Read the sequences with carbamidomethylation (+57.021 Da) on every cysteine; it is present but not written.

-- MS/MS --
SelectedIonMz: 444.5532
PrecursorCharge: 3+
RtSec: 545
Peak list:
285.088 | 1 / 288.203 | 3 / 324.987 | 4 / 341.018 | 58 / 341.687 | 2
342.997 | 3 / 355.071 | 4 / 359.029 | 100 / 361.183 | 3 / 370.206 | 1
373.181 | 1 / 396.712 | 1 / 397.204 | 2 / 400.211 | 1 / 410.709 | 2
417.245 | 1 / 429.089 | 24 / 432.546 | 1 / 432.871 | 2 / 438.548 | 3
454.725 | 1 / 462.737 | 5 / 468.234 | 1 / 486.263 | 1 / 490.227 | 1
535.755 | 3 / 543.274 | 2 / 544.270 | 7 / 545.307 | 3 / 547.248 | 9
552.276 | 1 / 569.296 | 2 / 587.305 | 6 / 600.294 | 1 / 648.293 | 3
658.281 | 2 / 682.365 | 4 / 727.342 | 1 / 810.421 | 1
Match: DLKETPTGEDAR (high)
Modified residues: none; Theoretical neutral mass: 1330.6365 Da; Source protein: DNA gyrase subunit B (gyrB, O33367); Protein positions: 317-328; Protein's organism: Myxococcus xanthus; Stretches of unproven order: D1-L2, K3-E4, D10-R12
Marked peaks: y3 (361.183); y4 (490.227); y5 (547.248); y6 (648.293); y7(2+) (373.181); y10(2+) (552.276); b4 (486.263); b5 (587.305); y7-H2O (727.342); y10-H2O(2+) (543.274); y11-NH3(2+) (600.294); b5-H2O (569.296); p-H2O(3+) (438.548)

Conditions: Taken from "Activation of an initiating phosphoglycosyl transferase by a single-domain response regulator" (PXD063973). Sample species: Myxococcus xanthus DK 1622. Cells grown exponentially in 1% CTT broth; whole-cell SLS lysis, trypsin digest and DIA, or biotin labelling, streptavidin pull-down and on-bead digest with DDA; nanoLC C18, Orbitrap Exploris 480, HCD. Conditions of this sample: strain: DK1622 background; material: cells. Enzyme: trypsin. Fragmentation: HCD; instrument: Orbitrap Exploris 480.